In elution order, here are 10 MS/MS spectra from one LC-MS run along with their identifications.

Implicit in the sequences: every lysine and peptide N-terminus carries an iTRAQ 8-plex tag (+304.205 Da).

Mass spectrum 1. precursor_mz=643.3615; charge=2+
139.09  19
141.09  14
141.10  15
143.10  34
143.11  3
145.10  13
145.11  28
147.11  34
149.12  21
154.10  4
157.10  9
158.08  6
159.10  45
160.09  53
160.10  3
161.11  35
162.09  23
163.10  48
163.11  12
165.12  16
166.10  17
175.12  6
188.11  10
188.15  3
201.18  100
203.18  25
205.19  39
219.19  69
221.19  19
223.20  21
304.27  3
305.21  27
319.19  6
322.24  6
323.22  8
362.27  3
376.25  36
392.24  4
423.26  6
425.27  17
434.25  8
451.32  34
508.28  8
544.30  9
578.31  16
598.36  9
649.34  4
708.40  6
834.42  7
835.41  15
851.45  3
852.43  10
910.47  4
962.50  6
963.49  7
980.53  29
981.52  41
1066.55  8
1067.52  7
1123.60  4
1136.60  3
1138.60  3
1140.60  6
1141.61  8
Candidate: ASDAADK (strong)
Elemental formula: C40[13C]14H92N14[15N]2O19 | Monoisotopic mass: 1284.7135 Da | Precursor mass error: -3.9 ppm | Protein's organism: Acanthochromis polyacanthus
Interpreted peaks:
139.09  19 ?
141.09  14 ?
141.10  15 ?
143.10  34 ?
143.11  3 ?
145.10  13 ?
145.11  28 ?
147.11  34 ?
149.12  21 ?
154.10  4 ?
157.10  9 ?
158.08  6 ?
159.10  45 ?
160.09  53 ?
160.10  3 ?
161.11  35 ?
162.09  23 ?
163.10  48 ?
163.11  12 ?
165.12  16 ?
166.10  17 ?
175.12  6 ?
188.11  10 ?
188.15  3 ?
201.18  100 ?
203.18  25 ?
205.19  39 ?
219.19  69 ?
221.19  19 ?
223.20  21 ?
304.27  3 ?
305.21  27 whole tag
319.19  6 ?
322.24  6 ?
323.22  8 ?
362.27  3 ?
376.25  36 b1
392.24  4 ?
423.26  6 ?
425.27  17 ?
434.25  8 ?
451.32  34 y1
508.28  8 ?
544.30  9 ?
578.31  16 b3
598.36  9 ?
649.34  4 b4
708.40  6 ?
834.42  7 ?
835.41  15 b6
851.45  3 ?
852.43  10 ?
910.47  4 y6
962.50  6 ?
963.49  7 ?
980.53  29 ?
981.52  41 ?
1066.55  8 ?
1067.52  7 ?
1123.60  4 ?
1136.60  3 ?
1138.60  3 ?
1140.60  6 ?
1141.61  8 ?

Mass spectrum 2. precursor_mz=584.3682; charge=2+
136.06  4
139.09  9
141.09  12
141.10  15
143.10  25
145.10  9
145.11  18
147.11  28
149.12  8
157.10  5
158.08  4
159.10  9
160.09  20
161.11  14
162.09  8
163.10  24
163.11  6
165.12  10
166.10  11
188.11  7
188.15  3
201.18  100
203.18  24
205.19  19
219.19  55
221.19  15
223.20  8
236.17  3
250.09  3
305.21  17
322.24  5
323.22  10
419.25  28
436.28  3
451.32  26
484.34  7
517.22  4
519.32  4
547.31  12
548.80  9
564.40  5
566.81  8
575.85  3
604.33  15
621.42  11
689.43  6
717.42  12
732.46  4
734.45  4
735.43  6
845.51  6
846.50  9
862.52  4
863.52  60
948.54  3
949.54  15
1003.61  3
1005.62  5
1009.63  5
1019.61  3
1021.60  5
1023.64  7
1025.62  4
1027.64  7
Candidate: GAGGGLK (strong)
Elemental formula: C37[13C]14H90N14[15N]2O14 | Monoisotopic mass: 1166.7233 Da | Precursor mass error: -1.2 ppm | Protein's organism: Acanthochromis polyacanthus
Interpreted peaks:
136.06  4 ?
139.09  9 ?
141.09  12 ?
141.10  15 ?
143.10  25 ?
145.10  9 ?
145.11  18 ?
147.11  28 ?
149.12  8 ?
157.10  5 ?
158.08  4 ?
159.10  9 ?
160.09  20 ?
161.11  14 ?
162.09  8 ?
163.10  24 ?
163.11  6 ?
165.12  10 ?
166.10  11 ?
188.11  7 ?
188.15  3 ?
201.18  100 ?
203.18  24 ?
205.19  19 ?
219.19  55 ?
221.19  15 ?
223.20  8 ?
236.17  3 ?
250.09  3 ?
305.21  17 whole tag
322.24  5 ?
323.22  10 ?
419.25  28 ?
436.28  3 ?
451.32  26 y1
484.34  7 ?
517.22  4 ?
519.32  4 a4
547.31  12 b4
548.80  9 ?
564.40  5 y2
566.81  8 ?
575.85  3 prec-NH3++
604.33  15 b5
621.42  11 y3
689.43  6 a6
717.42  12 b6
732.46  4 ?
734.45  4 ?
735.43  6 ?
845.51  6 ?
846.50  9 ?
862.52  4 ?
863.52  60 ?
948.54  3 ?
949.54  15 ?
1003.61  3 ?
1005.62  5 ?
1009.63  5 ?
1019.61  3 ?
1021.60  5 ?
1023.64  7 ?
1025.62  4 ?
1027.64  7 ?

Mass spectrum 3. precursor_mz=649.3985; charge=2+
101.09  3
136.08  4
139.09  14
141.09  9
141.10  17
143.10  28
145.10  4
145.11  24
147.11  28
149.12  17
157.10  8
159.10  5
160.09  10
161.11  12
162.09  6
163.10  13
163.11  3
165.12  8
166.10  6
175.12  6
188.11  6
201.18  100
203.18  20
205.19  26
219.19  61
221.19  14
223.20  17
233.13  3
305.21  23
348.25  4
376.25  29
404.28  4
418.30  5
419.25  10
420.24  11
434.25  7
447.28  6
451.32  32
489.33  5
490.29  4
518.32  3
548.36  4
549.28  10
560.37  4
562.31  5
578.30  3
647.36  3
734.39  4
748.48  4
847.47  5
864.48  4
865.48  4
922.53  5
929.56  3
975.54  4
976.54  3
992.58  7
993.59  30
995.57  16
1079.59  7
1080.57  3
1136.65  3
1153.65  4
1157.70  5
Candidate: AAAESIK (strong)
Elemental formula: C43[13C]14H100N14[15N]2O17 | Monoisotopic mass: 1296.7863 Da | Precursor mass error: -2.9 ppm | Protein's organism: Acanthochromis polyacanthus
Interpreted peaks:
101.09  3 ?
136.08  4 ?
139.09  14 ?
141.09  9 ?
141.10  17 ?
143.10  28 ?
145.10  4 ?
145.11  24 ?
147.11  28 ?
149.12  17 ?
157.10  8 ?
159.10  5 ?
160.09  10 ?
161.11  12 ?
162.09  6 ?
163.10  13 ?
163.11  3 ?
165.12  8 ?
166.10  6 ?
175.12  6 ?
188.11  6 ?
201.18  100 ?
203.18  20 ?
205.19  26 ?
219.19  61 ?
221.19  14 ?
223.20  17 ?
233.13  3 ?
305.21  23 whole tag
348.25  4 a1
376.25  29 b1
404.28  4 ?
418.30  5 ?
419.25  10 ?
420.24  11 ?
434.25  7 ?
447.28  6 b2
451.32  32 y1
489.33  5 ?
490.29  4 ?
518.32  3 b3
548.36  4 ?
549.28  10 ?
560.37  4 ?
562.31  5 ?
578.30  3 ?
647.36  3 b4
734.39  4 b5
748.48  4 ?
847.47  5 b6
864.48  4 ?
865.48  4 ?
922.53  5 y6
929.56  3 ?
975.54  4 ?
976.54  3 ?
992.58  7 ?
993.59  30 ?
995.57  16 ?
1079.59  7 ?
1080.57  3 ?
1136.65  3 ?
1153.65  4 ?
1157.70  5 ?

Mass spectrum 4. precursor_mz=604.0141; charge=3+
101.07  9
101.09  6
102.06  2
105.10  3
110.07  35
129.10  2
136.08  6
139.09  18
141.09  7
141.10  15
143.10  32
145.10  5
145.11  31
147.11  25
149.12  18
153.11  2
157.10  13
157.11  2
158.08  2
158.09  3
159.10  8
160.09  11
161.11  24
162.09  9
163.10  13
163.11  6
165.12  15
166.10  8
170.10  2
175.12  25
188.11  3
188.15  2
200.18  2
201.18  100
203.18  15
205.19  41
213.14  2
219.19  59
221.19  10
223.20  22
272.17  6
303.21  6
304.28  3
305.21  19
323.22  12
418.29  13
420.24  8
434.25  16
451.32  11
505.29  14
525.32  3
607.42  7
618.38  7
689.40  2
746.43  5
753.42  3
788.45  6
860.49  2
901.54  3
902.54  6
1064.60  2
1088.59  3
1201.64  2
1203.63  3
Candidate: EALQNLDDKR (strong)
Elemental formula: C63[13C]14H132N22[15N]2O25 | Monoisotopic mass: 1809.0206 Da | Precursor mass error: -0.1 ppm | Protein's organism: Acanthochromis polyacanthus
Interpreted peaks:
101.07  9 immonium Q
101.09  6 ?
102.06  2 immonium E
105.10  3 ?
110.07  35 ?
129.10  2 ?
136.08  6 ?
139.09  18 ?
141.09  7 ?
141.10  15 ?
143.10  32 ?
145.10  5 ?
145.11  31 ?
147.11  25 ?
149.12  18 ?
153.11  2 ?
157.10  13 ?
157.11  2 y1-H2O
158.08  2 ?
158.09  3 y1-NH3
159.10  8 ?
160.09  11 ?
161.11  24 ?
162.09  9 ?
163.10  13 ?
163.11  6 ?
165.12  15 ?
166.10  8 ?
170.10  2 ?
175.12  25 y1
188.11  3 ?
188.15  2 ?
200.18  2 ?
201.18  100 ?
203.18  15 ?
205.19  41 ?
213.14  2 ?
219.19  59 ?
221.19  10 ?
223.20  22 ?
272.17  6 ?
303.21  6 ?
304.28  3 ?
305.21  19 whole tag
323.22  12 ?
418.29  13 ?
420.24  8 ?
434.25  16 b1
451.32  11 ?
505.29  14 b2
525.32  3 ?
607.42  7 y2
618.38  7 b3
689.40  2 ?
746.43  5 b4
753.42  3 ?
788.45  6 ?
860.49  2 ?
901.54  3 ?
902.54  6 ?
1064.60  2 y6
1088.59  3 b7
1201.64  2 ?
1203.63  3 b8

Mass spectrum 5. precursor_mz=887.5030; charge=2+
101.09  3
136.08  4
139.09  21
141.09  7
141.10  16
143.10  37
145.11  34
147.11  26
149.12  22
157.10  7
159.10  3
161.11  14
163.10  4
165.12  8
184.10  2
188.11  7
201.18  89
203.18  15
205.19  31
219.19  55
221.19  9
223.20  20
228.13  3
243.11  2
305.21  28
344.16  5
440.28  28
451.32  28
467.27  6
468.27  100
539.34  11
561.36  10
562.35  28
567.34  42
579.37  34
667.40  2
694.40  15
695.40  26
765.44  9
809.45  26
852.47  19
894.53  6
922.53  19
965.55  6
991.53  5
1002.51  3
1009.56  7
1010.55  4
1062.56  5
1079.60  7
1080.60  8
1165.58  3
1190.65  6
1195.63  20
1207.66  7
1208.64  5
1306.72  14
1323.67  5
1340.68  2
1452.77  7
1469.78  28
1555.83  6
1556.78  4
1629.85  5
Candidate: YVQNLSADQK (very strong)
Elemental formula: C64[13C]14H128N20[15N]2O24 | Monoisotopic mass: 1772.9882 Da | Precursor mass error: +1.8 ppm | Protein's organism: Acanthochromis polyacanthus
Interpreted peaks:
101.09  3 ?
136.08  4 immonium Y
139.09  21 ?
141.09  7 ?
141.10  16 ?
143.10  37 ?
145.11  34 ?
147.11  26 ?
149.12  22 ?
157.10  7 ?
159.10  3 ?
161.11  14 ?
163.10  4 ?
165.12  8 ?
184.10  2 ?
188.11  7 ?
201.18  89 ?
203.18  15 ?
205.19  31 ?
219.19  55 ?
221.19  9 ?
223.20  20 ?
228.13  3 internal-VQ
243.11  2 internal-QN
305.21  28 whole tag
344.16  5 ?
440.28  28 a1
451.32  28 y1
467.27  6 ?
468.27  100 b1
539.34  11 a2
561.36  10 y2-H2O
562.35  28 y2-NH3
567.34  42 b2
579.37  34 y2
667.40  2 a3
694.40  15 y3
695.40  26 b3
765.44  9 y4
809.45  26 b4
852.47  19 y5
894.53  6 a5
922.53  19 b5
965.55  6 y6
991.53  5 ?
1002.51  3 ?
1009.56  7 b6
1010.55  4 ?
1062.56  5 y7-NH3
1079.60  7 y7
1080.60  8 b7
1165.58  3 ?
1190.65  6 ?
1195.63  20 b8
1207.66  7 y8
1208.64  5 ?
1306.72  14 y9
1323.67  5 ?
1340.68  2 ?
1452.77  7 ?
1469.78  28 ?
1555.83  6 ?
1556.78  4 ?
1629.85  5 ?

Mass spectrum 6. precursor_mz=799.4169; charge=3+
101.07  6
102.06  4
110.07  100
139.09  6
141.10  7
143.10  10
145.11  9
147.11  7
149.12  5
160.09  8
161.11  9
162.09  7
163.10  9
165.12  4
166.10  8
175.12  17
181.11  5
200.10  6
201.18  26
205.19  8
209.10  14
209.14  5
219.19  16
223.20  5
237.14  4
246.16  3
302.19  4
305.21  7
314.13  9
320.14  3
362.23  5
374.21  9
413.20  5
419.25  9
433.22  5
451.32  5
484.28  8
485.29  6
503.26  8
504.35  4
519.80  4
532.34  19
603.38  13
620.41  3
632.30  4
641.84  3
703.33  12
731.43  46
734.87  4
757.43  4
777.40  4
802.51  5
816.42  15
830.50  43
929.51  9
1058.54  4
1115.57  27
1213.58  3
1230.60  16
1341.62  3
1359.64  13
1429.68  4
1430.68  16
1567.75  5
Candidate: GGIAQVHAENGEIIAEEQAR (very strong)
Elemental formula: C94[13C]7H166N31[15N]O35 | Monoisotopic mass: 2395.2399 Da | Precursor mass error: -4.6 ppm | Protein's organism: Acanthochromis polyacanthus
Interpreted peaks:
101.07  6 immonium Q
102.06  4 immonium E
110.07  100 immonium H
139.09  6 ?
141.10  7 ?
143.10  10 ?
145.11  9 ?
147.11  7 ?
149.12  5 ?
160.09  8 ?
161.11  9 ?
162.09  7 ?
163.10  9 ?
165.12  4 ?
166.10  8 ?
175.12  17 y1
181.11  5 internal-HA-CO
200.10  6 internal-AQ
201.18  26 ?
205.19  8 ?
209.10  14 internal-HA
209.14  5 internal-VH-CO
219.19  16 ?
223.20  5 ?
237.14  4 internal-VH
246.16  3 y2
302.19  4 ?
305.21  7 whole tag
314.13  9 ?
320.14  3 ?
362.23  5 b1
374.21  9 y3
413.20  5 ?
419.25  9 b2
433.22  5 ?
451.32  5 ?
484.28  8 b7++
485.29  6 ?
503.26  8 y4
504.35  4 a3
519.80  4 b8++
532.34  19 b3
603.38  13 b4
620.41  3 ?
632.30  4 y5
641.84  3 ?
703.33  12 y6
731.43  46 b5
734.87  4 ?
757.43  4 ?
777.40  4 ?
802.51  5 a6
816.42  15 y7
830.50  43 b6
929.51  9 y8
1058.54  4 y9
1115.57  27 y10
1213.58  3 ?
1230.60  16 ?
1341.62  3 y12-NH3
1359.64  13 ?
1429.68  4 y13
1430.68  16 ?
1567.75  5 ?

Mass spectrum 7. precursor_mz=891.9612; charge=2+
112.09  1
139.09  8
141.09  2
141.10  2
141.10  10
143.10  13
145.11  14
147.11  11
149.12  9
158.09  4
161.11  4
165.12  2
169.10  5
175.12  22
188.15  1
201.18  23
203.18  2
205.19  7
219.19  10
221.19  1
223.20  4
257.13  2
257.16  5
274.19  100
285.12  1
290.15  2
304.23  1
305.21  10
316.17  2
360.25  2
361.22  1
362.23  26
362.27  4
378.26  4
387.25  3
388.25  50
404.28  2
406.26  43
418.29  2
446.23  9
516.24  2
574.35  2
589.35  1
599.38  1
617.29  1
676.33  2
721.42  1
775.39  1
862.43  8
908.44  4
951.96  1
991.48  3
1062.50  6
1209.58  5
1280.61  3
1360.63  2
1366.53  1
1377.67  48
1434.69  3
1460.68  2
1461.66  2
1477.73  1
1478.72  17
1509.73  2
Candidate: TPAFAESVTEGDVR (very strong)
Elemental formula: C70[13C]7H123N20[15N]O27 | Monoisotopic mass: 1781.9102 Da | Precursor mass error: -1.3 ppm
Interpreted peaks:
112.09  1 immonium R-NH3
139.09  8 ?
141.09  2 ?
141.10  2 ?
141.10  10 internal-PA-CO
143.10  13 ?
145.11  14 ?
147.11  11 ?
149.12  9 ?
158.09  4 y1-NH3
161.11  4 ?
165.12  2 ?
169.10  5 internal-PA
175.12  22 y1
188.15  1 ?
201.18  23 ?
203.18  2 ?
205.19  7 ?
219.19  10 ?
221.19  1 ?
223.20  4 ?
257.13  2 ?
257.16  5 y2-NH3
274.19  100 y2
285.12  1 ?
290.15  2 ?
304.23  1 ?
305.21  10 whole tag
316.17  2 internal-PAF
360.25  2 ?
361.22  1 ?
362.23  26 ?
362.27  4 ?
378.26  4 a1
387.25  3 ?
388.25  50 ?
404.28  2 ?
406.26  43 b1
418.29  2 ?
446.23  9 y4
516.24  2 internal-PAFAE
574.35  2 b3
589.35  1 ?
599.38  1 ?
617.29  1 ?
676.33  2 y6
721.42  1 b4
775.39  1 y7
862.43  8 y8
908.44  4 ?
951.96  1 ?
991.48  3 y9
1062.50  6 y10
1209.58  5 y11
1280.61  3 y12
1360.63  2 y13-NH3
1366.53  1 ?
1377.67  48 y13
1434.69  3 ?
1460.68  2 ?
1461.66  2 ?
1477.73  1 ?
1478.72  17 ?
1509.73  2 b12

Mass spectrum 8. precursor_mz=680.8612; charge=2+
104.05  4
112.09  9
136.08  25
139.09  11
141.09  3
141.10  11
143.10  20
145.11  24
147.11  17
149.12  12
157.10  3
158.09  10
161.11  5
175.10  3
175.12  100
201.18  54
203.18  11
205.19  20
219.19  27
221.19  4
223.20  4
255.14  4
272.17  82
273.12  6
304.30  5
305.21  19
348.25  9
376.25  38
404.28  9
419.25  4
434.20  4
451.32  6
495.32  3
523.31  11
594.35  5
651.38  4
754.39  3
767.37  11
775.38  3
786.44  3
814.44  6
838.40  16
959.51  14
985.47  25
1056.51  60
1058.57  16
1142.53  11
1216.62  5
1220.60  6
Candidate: AFAGYLGSDR (very strong)
Elemental formula: C54[13C]7H93N16[15N]O18 | Monoisotopic mass: 1359.7090 Da | Precursor mass error: -0.8 ppm | Protein's organism: Acanthochromis polyacanthus
Interpreted peaks:
104.05  4 ?
112.09  9 immonium R-NH3
136.08  25 immonium Y
139.09  11 ?
141.09  3 ?
141.10  11 ?
143.10  20 ?
145.11  24 ?
147.11  17 ?
149.12  12 ?
157.10  3 ?
158.09  10 y1-NH3
161.11  5 ?
175.10  3 ?
175.12  100 y1
201.18  54 ?
203.18  11 ?
205.19  20 ?
219.19  27 ?
221.19  4 ?
223.20  4 ?
255.14  4 ?
272.17  82 ?
273.12  6 y2-NH3
304.30  5 ?
305.21  19 whole tag
348.25  9 a1
376.25  38 b1
404.28  9 ?
419.25  4 ?
434.20  4 y4
451.32  6 ?
495.32  3 a2
523.31  11 b2
594.35  5 b3
651.38  4 b4
754.39  3 ?
767.37  11 y7
775.38  3 ?
786.44  3 ?
814.44  6 b5
838.40  16 y8
959.51  14 ?
985.47  25 y9
1056.51  60 ?
1058.57  16 ?
1142.53  11 ?
1216.62  5 ?
1220.60  6 ?

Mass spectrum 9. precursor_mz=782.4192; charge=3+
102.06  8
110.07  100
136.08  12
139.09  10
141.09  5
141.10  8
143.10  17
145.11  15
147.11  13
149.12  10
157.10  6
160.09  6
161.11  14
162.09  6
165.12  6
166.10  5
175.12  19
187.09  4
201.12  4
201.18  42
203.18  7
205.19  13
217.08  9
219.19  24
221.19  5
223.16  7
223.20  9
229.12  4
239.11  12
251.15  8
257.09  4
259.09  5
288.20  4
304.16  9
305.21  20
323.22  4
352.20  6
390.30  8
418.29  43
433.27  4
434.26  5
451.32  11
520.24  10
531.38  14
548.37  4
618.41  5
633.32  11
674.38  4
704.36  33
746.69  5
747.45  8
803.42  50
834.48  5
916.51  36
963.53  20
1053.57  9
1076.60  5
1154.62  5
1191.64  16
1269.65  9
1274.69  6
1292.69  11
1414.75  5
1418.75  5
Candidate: ILSESEIDTHLVALSERE (very strong)
Elemental formula: C94[13C]7H169N26[15N]O36 | Monoisotopic mass: 2344.2429 Da | Precursor mass error: -3.0 ppm | Protein's organism: Acanthochromis polyacanthus
Interpreted peaks:
102.06  8 immonium E
110.07  100 immonium H
136.08  12 ?
139.09  10 ?
141.09  5 ?
141.10  8 ?
143.10  17 ?
145.11  15 ?
147.11  13 ?
149.12  10 ?
157.10  6 ?
160.09  6 ?
161.11  14 ?
162.09  6 ?
165.12  6 ?
166.10  5 ?
175.12  19 ?
187.09  4 ?
201.12  4 internal-LS
201.18  42 ?
203.18  7 ?
205.19  13 ?
217.08  9 internal-SE
219.19  24 ?
221.19  5 ?
223.16  7 internal-HL-CO
223.20  9 ?
229.12  4 internal-ID
239.11  12 internal-TH
251.15  8 internal-HL
257.09  4 ?
259.09  5 ?
288.20  4 ?
304.16  9 y2
305.21  20 whole tag
323.22  4 ?
352.20  6 internal-THL
390.30  8 a1
418.29  43 b1
433.27  4 ?
434.26  5 ?
451.32  11 ?
520.24  10 y4
531.38  14 b2
548.37  4 ?
618.41  5 b3
633.32  11 y5
674.38  4 ?
704.36  33 y6
746.69  5 ?
747.45  8 b4
803.42  50 y7
834.48  5 b5
916.51  36 y8
963.53  20 b6
1053.57  9 y9
1076.60  5 b7
1154.62  5 y10
1191.64  16 b8
1269.65  9 y11
1274.69  6 b9-H2O
1292.69  11 b9
1414.75  5 ?
1418.75  5 ?

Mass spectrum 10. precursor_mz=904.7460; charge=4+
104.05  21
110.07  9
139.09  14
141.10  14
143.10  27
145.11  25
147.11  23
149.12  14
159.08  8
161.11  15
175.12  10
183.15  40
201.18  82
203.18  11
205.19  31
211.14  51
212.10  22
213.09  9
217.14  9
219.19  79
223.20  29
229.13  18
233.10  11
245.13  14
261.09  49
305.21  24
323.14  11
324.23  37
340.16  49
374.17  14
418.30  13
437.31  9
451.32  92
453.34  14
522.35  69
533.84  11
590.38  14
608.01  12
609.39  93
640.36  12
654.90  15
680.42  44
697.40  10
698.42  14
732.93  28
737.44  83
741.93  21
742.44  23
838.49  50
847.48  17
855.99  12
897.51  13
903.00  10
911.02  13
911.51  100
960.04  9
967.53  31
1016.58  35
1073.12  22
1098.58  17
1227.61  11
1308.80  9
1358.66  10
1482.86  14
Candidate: TKEVIESSPNQPLLIMEMETGASAK (very strong)
Elemental formula: C136[13C]21H267N38[15N]3O50S2 | Monoisotopic mass: 3614.9667 Da | Precursor mass error: -3.3 ppm | Protein's organism: Acanthochromis polyacanthus
Interpreted peaks:
104.05  21 immonium M
110.07  9 ?
139.09  14 ?
141.10  14 ?
143.10  27 ?
145.11  25 ?
147.11  23 ?
149.12  14 ?
159.08  8 internal-TG
161.11  15 ?
175.12  10 ?
183.15  40 internal-PL-CO
201.18  82 ?
203.18  11 ?
205.19  31 ?
211.14  51 internal-PL
212.10  22 internal-PN
213.09  9 ?
217.14  9 internal-IM-CO
219.19  79 ?
223.20  29 ?
229.13  18 ?
233.10  11 internal-ME-CO
245.13  14 internal-IM
261.09  49 internal-ME
305.21  24 whole tag
323.14  11 ?
324.23  37 internal-PLL
340.16  49 internal-PNQ
374.17  14 internal-IME
418.30  13 ?
437.31  9 internal-PLLI
451.32  92 y1
453.34  14 ?
522.35  69 y2
533.84  11 b4++
590.38  14 b5++
608.01  12 ?
609.39  93 y3
640.36  12 ?
654.90  15 b6++
680.42  44 y4
697.40  10 internal-PLLIME
698.42  14 b7++
732.93  28 b8-H2O++
737.44  83 y5
741.93  21 b8++
742.44  23 b8++ M+1
838.49  50 y6
847.48  17 b10++
855.99  12 ?
897.51  13 ?
903.00  10 b11-NH3++
911.02  13 ?
911.51  100 b11++
960.04  9 b12++
967.53  31 y7
1016.58  35 b13++
1073.12  22 b14++
1098.58  17 y8
1227.61  11 y9
1308.80  9 b6
1358.66  10 y10
1482.86  14 b8

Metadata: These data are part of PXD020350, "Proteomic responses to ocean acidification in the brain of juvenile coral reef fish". Origin (species): Acanthochromis polyacanthus. Whole brain proteins from AllPrep flow-through, acetone precipitated, urea lysis, trypsin digestion, Sep-Pak desalting, iTRAQ 8-plex labelling of pooled samples, SCX fractionation into 15 fractions, nanoLC-MS/MS on Q Exactive HF, positive mode, top-10 HCD, three technical replicates. Conditions of this sample: material: whole brain; time: juvenile, 5 weeks old; extract: protein, tryptic peptides, SCX fractionated; mixed channels: control and elevated CO2 (short-term, long-term, inter-generational) for sensitive and tolerant parental phenotypes. Proteolysis was carried out with trypsin. Data acquired on Q Exactive HF.